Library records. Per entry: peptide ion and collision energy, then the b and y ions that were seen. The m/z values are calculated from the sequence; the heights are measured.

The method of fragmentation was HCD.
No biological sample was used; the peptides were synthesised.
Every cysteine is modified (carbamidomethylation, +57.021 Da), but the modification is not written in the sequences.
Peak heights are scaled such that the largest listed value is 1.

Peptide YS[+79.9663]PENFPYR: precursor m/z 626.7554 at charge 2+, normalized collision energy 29
[175.119,0.15] y1
[331.069,0.35] b2
[338.182,0.06] y2
[435.235,0.83] y3
[461.725,0.75] y7^2+
[582.303,0.43] y4
[696.346,0.74] y5
[825.389,0.54] y6
[922.442,1.00] y7

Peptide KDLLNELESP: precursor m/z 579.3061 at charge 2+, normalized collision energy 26
[116.071,1.00] y1
[203.103,0.96] y2
[244.129,0.03] b2
[332.145,0.03] y3
[357.213,0.03] b3
[413.737,0.03] b7^2+
[445.229,0.01] y4
[470.297,0.08] b4
[478.258,0.06] b8^2+
[521.774,0.07] b9^2+
[574.272,0.01] y5
[584.340,0.04] b5
[713.383,0.17] b6
[826.467,0.18] b7
[955.509,0.63] b8
[1042.542,0.59] b9

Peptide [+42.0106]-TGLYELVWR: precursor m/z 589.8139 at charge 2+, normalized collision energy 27
[175.119,0.10] y1
[201.087,0.02] b2
[287.179,0.03] y4^2+
[314.171,0.55] b3
[361.198,0.35] y2
[433.232,0.14] y6^2+
[460.267,0.27] y3
[477.234,0.18] b4
[489.774,0.03] y7^2+
[518.285,0.03] y8^2+
[573.351,0.27] y4
[606.277,0.20] b5
[702.393,0.51] y5
[719.361,0.11] b6
[818.429,0.04] b7
[865.457,1.00] y6
[978.541,0.02] y7
[1035.562,0.07] y8

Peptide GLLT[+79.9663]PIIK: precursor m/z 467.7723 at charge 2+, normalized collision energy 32
[147.113,0.24] y1
[171.113,0.42] b2
[235.670,0.02] y4^2+
[260.197,0.27] y2
[284.197,0.04] b3
[373.281,0.06] y3
[382.720,0.18] y6^2+
[439.262,0.03] y7^2+
[470.334,1.00] y4
[651.348,0.12] y5
[764.432,0.59] y6

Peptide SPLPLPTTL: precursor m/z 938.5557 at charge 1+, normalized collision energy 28
[185.092,0.04] b2
[233.150,0.05] y2
[298.176,0.22] b3
[334.197,0.02] y3
[395.229,0.28] b4
[431.250,1.00] y4
[508.313,0.58] b5
[544.334,0.04] y5
[605.366,0.05] b6
[641.387,0.99] y6
[706.413,0.05] b7
[754.471,0.15] y7
[807.461,0.07] b8
[851.524,0.02] y8

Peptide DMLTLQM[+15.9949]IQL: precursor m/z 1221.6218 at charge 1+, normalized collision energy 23
[260.160,0.04] y2
[461.206,0.06] b4
[520.280,0.20] y4
[574.291,0.10] b5
[648.339,0.37] y5
[702.349,0.16] b6
[761.423,0.10] y6
[849.384,0.68] b7
[862.470,0.11] y7
[962.469,1.00] b8
[975.554,0.09] y8
[1090.527,0.43] b9

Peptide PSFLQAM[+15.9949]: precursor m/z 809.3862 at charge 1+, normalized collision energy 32
[166.053,0.25] y1
[185.092,0.26] b2
[237.090,0.32] y2
[332.160,1.00] b3
[365.149,0.22] y3
[445.245,0.47] b4
[478.233,0.13] y4
[573.303,0.40] b5
[625.301,0.07] y5
[644.340,0.28] b6